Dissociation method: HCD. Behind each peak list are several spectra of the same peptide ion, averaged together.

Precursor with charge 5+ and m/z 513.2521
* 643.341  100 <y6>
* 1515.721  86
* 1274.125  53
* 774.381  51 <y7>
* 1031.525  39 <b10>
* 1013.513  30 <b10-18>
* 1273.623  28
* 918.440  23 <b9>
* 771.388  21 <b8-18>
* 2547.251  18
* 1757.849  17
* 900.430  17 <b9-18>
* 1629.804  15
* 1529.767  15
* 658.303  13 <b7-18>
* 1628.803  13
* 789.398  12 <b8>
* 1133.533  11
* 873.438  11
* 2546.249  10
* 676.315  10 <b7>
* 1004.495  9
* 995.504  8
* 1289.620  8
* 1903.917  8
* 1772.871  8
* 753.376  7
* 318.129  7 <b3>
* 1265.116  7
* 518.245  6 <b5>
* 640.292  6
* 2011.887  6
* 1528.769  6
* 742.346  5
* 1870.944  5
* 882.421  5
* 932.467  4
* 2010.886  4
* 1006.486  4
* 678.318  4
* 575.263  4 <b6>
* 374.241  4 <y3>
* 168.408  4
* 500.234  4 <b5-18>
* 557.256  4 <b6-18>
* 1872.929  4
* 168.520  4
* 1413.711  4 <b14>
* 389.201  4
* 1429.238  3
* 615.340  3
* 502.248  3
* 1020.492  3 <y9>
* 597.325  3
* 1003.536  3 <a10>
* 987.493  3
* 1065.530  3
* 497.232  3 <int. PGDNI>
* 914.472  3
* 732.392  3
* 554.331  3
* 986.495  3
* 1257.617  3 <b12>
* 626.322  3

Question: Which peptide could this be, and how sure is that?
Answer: TTDVTGTIELPEGVEM[Oxidation]VMPGDNIK
Probability: 0.90
Other possibilities: TTDVTGTIELP[Oxidation]EGVEMVMPGDNIK (prob. 0.10)
The peaks do not settle the modification site.

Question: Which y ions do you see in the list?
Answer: y3, y6, y7 and y9.

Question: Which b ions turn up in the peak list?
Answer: b3, b5, b6, b7, b8, b9, b10, b12 and b14.

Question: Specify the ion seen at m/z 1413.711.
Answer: Peak m/z 1413.711 -> b14: the first 14 residues (TTDVTGTIELPEGV), charge 1+.